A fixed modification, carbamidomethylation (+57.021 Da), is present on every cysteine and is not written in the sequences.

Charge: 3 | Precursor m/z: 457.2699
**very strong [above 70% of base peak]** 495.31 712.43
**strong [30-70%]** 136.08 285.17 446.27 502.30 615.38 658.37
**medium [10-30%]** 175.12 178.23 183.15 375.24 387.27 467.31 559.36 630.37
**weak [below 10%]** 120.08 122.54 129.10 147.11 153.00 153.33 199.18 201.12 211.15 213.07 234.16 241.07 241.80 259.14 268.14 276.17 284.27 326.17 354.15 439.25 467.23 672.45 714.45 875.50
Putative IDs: {"RQPLYPLDLVR": "99%"}
Modified residues: none; Calculated mass: 1368.7878 Da; Share of listed intensity explained: 75%; Backbone bonds with an ion: 7 of 10; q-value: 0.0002; Protein match: protein-tyrosine-phosphatase (LOC113498538, A0A7E5W1I4); Location: 831-841; Neutral mass: 1368.788 Da; Order not fixed by the main ion series: R1-Q2, P3-L4, L9-V10
Ion assignments:
136.08 → immonium Y
175.12 → y_1
183.15 → int PL-CO
211.15 → int PL
268.14 → b_2-NH3
285.17 → b_2
326.17 → int PLD
387.27 → y_3
467.31 → a_4
495.31 → b_4
502.30 → y_4
615.38 → y_5
630.37 → a_5
658.37 → b_5
712.43 → y_6
875.50 → y_7

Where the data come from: The study's record names Spodoptera frugiperda and Trichoplusia ni. Cell pellets lysed by sonication in RapiGest, reduced/alkylated, TCA precipitated, LysC/trypsin digested, HLB desalted, offline high-pH RP fractionation into 10 pooled fractions; nanoLC-MS/MS DDA HCD on Orbitrap Fusion Lumos. Recorded for this sample: strain: High Five; material: cells; extract: tryptic peptides, high pH reversed-phase prefractionated; method: MaxQuant Andromeda peak list, HCD FTMS. The proteins had been digested by trypsin. These are deconvoluted peaks, so an ion of higher charge, the precursor included, can appear at its 1+ m/z.